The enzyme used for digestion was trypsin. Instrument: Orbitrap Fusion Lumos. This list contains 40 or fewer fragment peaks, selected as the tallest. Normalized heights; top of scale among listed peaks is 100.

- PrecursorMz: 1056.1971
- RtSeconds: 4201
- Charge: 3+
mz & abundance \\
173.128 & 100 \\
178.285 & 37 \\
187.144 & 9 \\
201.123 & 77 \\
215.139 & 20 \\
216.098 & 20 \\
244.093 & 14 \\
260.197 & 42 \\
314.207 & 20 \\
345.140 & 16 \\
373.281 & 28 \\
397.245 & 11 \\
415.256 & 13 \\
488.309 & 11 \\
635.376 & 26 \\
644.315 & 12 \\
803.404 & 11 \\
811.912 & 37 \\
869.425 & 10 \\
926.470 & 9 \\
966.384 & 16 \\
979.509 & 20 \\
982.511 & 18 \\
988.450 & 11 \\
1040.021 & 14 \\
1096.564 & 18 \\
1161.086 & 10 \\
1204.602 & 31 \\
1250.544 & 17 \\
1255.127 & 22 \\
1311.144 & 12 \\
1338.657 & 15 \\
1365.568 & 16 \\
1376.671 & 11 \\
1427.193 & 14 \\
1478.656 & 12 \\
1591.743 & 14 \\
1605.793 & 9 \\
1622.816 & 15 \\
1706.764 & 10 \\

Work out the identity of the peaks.
y2 +LK: 260.197
y3 +I: 373.281
y3 2+: 187.144
y4 +D: 488.309
y5 +F: 635.376
y8 +QTD: 979.509
y11 +PFD: 1338.657
y13 +QR: 1622.816
y13 2+: 811.912
y14 2+ +D: 869.425
y16 2+ +LL: 982.511
y17 2+ +D: 1040.021
y18 2+ +L: 1096.564
y19 2+ +E: 1161.086
y20 2+ +S: 1204.602
y21 2+ +T: 1255.127
y23 2+ +NE: 1376.671
y24 2+ +T: 1427.193
b2 +SL: 201.123
b3 +L: 314.207
b4 +T: 415.256
y13-NH3: 1605.793
y13-NH3 2+: 803.404
y22-NH3 2+: 1311.144
b4-H2O: 397.245
a2: 173.128
LT internal: 215.139
TN internal: 216.098
NE internal: 244.093
TNE internal: 345.140

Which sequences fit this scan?
SLLTNETSELDLLDQRPFDQTDFDILK
Posterior probability: 99%
Could also be: none close

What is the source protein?
Uncharacterized protein YheO (yheO, P64624), residues 4 to 30.

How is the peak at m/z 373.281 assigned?
mz=373.281; ion=y3; description=the last 3 residues (ILK), charge 1+

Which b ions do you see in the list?
b2, b3 and b4.

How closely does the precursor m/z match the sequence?
Expected m/z 1056.1979; deviation -0.7 ppm.